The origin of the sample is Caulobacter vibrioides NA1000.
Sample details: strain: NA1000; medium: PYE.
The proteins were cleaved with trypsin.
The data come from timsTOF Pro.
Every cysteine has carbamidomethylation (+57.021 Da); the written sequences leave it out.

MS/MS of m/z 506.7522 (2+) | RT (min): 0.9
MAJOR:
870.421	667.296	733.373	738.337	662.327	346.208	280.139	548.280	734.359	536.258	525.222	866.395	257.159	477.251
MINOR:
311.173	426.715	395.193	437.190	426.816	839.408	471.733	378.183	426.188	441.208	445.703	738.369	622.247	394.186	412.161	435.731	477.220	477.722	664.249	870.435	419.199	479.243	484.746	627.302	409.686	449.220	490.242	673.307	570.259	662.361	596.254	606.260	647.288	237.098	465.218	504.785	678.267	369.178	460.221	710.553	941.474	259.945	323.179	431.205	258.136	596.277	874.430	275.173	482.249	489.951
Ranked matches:
1. AAHANAMAQK [0.99]
PTMs: none | Elemental formula: C41H69N15O13S | Monoisotopic mass: 1011.4920 Da | Mass error: -2.1 ppm | Cleavages seen: 9 of 9 | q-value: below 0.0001 | Precursor neutral mass: 1011.490 Da | Order not fixed by the main ion series: none
Fragment assignments:
y2-18 257.159
y2 275.173
b3 280.139
y3 346.208
int AHAN 394.186
y4-17 460.221
b5 465.218
y4 477.251
b6 536.258
y5 548.280
y6 662.327
b7 667.296
y7 733.373
b8 738.337
b9 866.395
y8 870.421
y9 941.474